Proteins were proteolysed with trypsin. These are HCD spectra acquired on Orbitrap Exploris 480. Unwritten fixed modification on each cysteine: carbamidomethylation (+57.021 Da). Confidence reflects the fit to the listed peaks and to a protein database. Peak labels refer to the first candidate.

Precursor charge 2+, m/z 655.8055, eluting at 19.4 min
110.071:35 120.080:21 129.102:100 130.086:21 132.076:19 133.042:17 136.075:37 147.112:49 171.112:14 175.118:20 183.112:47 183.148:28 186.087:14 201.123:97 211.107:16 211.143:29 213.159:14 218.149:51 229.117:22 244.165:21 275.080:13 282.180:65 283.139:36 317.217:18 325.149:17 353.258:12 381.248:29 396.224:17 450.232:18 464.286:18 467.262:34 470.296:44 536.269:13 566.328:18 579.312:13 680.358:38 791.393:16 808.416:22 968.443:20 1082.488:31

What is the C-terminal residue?
Lysine, K.

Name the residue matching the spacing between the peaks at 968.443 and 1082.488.
The step is 114.045; asparagine (N) has residue mass 114.043 and matches it.

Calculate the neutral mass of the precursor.
Evaluating 2 × (m/z − 1.00728) gives 1309.596 Da.

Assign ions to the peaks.
147.112: y1, 218.149: y2, 317.217: y3, 464.286: y4, 579.312: y5, 680.358: y6, 808.416: y7, 968.443: y8, 1082.488: y9, 229.117: b2, 129.102: y1-H2O, 130.086: y1-NH3, 791.393: y7-NH3, 211.107: b2-H2O, 325.149: b3-H2O, 201.123: a2, 171.112: internal-VA, 275.080: internal-NC, 120.080: imm. F, 133.042: imm. C(cam)

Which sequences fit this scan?
* EVNCQTDFVAK, 0.99

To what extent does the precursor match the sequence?
theoretical_mz=655.8059; error=-0.6 ppm.

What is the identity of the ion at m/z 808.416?
m/z 808.416: y7, the last 7 residues (QTDFVAK), charge 1+.

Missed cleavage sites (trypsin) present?
No site was missed.